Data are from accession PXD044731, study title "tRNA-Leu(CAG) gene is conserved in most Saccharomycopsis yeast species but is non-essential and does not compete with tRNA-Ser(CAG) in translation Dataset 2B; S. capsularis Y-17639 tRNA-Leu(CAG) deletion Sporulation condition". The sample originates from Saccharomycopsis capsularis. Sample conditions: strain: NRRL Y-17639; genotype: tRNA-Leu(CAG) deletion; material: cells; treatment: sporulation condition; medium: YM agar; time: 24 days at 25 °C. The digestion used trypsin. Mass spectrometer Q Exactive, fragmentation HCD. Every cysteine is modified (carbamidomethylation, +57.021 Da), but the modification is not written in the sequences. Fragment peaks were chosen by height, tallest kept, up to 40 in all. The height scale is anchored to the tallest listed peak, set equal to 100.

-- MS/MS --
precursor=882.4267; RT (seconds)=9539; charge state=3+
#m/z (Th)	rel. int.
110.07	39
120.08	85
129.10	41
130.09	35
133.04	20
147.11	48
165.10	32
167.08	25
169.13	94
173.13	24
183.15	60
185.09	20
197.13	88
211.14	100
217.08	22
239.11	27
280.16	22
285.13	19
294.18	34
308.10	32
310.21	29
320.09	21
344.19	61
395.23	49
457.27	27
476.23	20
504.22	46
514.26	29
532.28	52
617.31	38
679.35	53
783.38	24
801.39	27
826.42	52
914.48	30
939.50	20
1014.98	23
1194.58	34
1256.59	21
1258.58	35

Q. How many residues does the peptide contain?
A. Residues: 23.

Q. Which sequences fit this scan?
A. IPVFCPSLTDGSIGDM(+15.99)LFFHTFK
Match probability: 95%

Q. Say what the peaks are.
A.
110.07: imm. H
120.08: imm. F
129.10: y1-H2O
130.09: y1-NH3
133.04: imm. C(cam)
147.11: y1
167.08: internal-PS-H2O
169.13: internal-PV-CO
183.15: a2
185.09: internal-PS
197.13: internal-PV
211.14: b2
217.08: internal-TD
239.11: internal-HT
285.13: internal-FH
294.18: y2
308.10: internal-FC
310.21: b3
320.09: internal-GDM(+15.99)
344.19: internal-PVF
395.23: y3
457.27: b4
504.22: internal-PVFC
532.28: y4
617.31: b5
679.35: y5
783.38: b7-H2O
801.39: b7
826.42: y6
914.48: b8
939.50: y7
1014.98: y18++
1194.58: y10-CH4SO
1256.59: b12-H2O
1258.58: y10

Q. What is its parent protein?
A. Deoxyhypusine synthase (DASC09_044110, A0AAV5QRB1, Saccharomycopsis crataegensis), residues 244 to 266.